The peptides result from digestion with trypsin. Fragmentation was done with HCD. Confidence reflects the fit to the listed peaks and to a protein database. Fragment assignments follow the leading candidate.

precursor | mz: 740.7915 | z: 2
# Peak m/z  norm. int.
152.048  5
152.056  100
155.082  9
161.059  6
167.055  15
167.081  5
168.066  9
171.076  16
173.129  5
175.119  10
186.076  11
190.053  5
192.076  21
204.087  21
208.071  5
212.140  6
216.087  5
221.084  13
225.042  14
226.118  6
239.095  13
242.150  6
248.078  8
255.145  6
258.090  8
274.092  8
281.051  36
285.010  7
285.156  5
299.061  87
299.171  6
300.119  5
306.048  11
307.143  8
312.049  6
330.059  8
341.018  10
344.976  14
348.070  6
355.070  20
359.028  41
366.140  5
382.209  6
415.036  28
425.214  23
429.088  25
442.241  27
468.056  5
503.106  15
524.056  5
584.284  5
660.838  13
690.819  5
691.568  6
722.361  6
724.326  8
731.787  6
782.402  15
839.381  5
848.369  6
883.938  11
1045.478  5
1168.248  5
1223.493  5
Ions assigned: no assignments
Call: no reliable match